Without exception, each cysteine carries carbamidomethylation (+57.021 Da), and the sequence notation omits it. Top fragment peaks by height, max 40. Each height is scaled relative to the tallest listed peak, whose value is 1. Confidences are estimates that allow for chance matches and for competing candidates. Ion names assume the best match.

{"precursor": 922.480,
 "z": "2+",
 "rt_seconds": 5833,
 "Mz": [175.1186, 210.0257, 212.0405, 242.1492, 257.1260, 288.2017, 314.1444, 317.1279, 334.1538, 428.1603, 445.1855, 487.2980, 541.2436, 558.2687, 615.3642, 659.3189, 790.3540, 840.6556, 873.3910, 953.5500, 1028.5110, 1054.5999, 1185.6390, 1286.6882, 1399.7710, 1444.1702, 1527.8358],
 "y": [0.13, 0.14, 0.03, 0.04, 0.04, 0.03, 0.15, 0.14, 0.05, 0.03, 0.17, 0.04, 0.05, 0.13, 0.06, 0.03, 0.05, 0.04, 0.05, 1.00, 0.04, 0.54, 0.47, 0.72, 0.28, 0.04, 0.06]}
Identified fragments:
y(1)	175.1186
internal QL	242.1492
internal QQ	257.1260
y(2)	288.2017
internal GQQ	314.1444
b(3)	317.1279
b(4)-NH3	428.1603
b(4)	445.1855
y(4)	487.2980
b(5)-NH3	541.2436
b(5)	558.2687
b(6)	659.3189
b(7)	790.3540
b(8)-H2O	873.3910
y(8)	953.5500
y(9)	1054.5999
y(10)	1185.6390
y(11)	1286.6882
y(12)	1399.7710
y(13)	1527.8358
Candidate peptides: {"MGQQLTMTPQLQQAIR": 0.99}
PTMs: none; Calculated mass: 1842.9444 Da; Explained intensity: 91%; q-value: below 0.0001; From protein: RNA polymerase sigma-54 factor (rpoN, P49988); Measured neutral mass: 1842.945 Da

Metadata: The sample analysed here came from Pseudomonas aeruginosa PAO1. Digestion was done with trypsin. What were the spectra measured on? Q Exactive.